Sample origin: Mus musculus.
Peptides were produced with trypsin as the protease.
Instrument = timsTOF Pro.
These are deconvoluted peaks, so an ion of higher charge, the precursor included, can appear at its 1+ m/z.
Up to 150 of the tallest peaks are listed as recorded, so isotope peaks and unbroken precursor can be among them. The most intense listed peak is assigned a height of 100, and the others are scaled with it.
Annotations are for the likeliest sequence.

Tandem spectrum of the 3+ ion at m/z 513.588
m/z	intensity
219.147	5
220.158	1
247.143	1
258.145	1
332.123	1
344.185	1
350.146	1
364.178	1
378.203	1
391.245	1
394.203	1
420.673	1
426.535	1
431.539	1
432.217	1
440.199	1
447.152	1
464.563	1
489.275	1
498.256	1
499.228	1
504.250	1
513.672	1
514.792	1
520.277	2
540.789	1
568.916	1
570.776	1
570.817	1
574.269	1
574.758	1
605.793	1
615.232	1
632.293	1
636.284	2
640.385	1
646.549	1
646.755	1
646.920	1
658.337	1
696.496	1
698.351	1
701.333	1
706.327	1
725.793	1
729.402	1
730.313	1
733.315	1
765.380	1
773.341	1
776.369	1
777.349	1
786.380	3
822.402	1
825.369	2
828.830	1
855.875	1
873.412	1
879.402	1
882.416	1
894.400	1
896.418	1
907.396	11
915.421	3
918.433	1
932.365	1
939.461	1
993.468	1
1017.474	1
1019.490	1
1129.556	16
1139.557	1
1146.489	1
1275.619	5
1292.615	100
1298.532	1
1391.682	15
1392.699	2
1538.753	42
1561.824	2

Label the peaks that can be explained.
219.147 is a2, 247.143 is b2, 258.145 is y2-H2O, 344.185 is internal K(hib)E, 378.203 is internal YK(hib), 464.563 is y10+++, 520.277 is y4, 636.284 is internal YK(hib)EE, 786.380 is y6, 882.416 is b6, 915.421 is y7, 1019.490 is b7, 1129.556 is y8, 1292.615 is y9, 1391.682 is y10, 1538.753 is precursor

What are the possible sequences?
FVYK(hib)EEHPFEK (90%)